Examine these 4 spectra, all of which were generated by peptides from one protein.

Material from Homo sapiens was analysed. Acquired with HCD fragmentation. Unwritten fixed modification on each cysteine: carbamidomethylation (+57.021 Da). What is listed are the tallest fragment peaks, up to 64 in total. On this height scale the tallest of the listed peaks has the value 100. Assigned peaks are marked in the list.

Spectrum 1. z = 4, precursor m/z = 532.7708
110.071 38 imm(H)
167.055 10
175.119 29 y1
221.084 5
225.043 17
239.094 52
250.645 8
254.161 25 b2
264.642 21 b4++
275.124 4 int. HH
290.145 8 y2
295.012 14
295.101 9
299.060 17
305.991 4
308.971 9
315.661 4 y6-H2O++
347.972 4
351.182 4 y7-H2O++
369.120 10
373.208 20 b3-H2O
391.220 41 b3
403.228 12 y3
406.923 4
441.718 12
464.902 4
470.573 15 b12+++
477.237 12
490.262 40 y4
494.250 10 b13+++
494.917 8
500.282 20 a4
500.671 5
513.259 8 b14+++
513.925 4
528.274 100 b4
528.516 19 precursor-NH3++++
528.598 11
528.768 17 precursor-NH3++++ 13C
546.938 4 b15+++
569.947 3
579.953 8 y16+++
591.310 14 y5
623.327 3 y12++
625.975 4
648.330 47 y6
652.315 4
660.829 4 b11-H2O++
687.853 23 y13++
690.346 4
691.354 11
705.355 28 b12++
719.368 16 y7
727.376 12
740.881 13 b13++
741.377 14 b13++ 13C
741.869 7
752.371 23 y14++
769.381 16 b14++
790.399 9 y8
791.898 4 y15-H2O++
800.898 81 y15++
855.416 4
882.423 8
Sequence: RPHHPEERPTTAAGTSLDR - 99%

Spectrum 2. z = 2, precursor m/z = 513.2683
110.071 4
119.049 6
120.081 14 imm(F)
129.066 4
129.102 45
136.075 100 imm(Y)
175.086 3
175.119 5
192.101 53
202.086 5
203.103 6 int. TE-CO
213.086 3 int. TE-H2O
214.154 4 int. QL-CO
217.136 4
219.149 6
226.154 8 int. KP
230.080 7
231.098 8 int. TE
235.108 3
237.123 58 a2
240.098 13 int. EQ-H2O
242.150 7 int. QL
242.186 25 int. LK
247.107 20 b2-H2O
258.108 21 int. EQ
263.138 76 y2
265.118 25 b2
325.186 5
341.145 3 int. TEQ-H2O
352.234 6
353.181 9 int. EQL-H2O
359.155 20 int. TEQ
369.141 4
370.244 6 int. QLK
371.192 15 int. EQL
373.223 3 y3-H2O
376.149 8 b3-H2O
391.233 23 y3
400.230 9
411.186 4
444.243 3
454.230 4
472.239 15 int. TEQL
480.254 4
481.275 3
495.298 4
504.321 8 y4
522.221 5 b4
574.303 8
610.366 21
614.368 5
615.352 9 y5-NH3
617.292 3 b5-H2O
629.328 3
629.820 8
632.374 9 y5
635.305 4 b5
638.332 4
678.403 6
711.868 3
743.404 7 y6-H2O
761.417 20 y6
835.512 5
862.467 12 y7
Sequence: YTEQLKPF - 99%

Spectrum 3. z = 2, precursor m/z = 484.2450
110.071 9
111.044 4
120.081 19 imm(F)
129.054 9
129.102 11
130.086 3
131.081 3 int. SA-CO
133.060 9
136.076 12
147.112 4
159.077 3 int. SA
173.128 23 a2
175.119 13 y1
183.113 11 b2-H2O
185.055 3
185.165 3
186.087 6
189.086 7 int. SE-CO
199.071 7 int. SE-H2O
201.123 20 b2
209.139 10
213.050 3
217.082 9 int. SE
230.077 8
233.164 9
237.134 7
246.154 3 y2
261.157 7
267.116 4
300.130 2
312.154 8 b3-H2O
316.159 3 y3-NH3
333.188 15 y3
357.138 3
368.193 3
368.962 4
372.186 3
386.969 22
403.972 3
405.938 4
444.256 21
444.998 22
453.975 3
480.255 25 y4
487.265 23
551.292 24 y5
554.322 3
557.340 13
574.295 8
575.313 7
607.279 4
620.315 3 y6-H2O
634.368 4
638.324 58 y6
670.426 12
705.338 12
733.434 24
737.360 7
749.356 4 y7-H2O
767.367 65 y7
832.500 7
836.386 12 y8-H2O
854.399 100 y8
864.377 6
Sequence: ISESAFSAR - 99%

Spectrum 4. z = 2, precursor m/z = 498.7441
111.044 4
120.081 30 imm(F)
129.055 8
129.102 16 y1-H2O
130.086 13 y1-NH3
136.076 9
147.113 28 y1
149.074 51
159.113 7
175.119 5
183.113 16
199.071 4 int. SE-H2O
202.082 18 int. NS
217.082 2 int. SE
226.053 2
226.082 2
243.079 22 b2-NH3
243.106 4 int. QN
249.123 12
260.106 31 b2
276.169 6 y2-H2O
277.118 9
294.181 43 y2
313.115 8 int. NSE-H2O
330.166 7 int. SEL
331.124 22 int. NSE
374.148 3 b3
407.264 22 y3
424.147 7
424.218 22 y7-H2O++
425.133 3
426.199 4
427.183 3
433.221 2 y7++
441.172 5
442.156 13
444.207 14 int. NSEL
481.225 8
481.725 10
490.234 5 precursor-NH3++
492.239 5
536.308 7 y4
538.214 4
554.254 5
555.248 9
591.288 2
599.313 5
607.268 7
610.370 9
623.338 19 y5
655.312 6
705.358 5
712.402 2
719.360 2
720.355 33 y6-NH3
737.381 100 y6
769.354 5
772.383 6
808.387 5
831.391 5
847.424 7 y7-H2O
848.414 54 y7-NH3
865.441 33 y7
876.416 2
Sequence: MQNSELFK - 99%

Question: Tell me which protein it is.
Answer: Glypican-4 (GPC4, O75487).

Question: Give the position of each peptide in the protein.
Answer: MQNSELFK (133-140), YTEQLKPF (193-200), ISESAFSAR (356-364), RPHHPEERPTTAAGTSLDR (366-384).

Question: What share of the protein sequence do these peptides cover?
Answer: Coverage by residue: 44 of 556 (8%).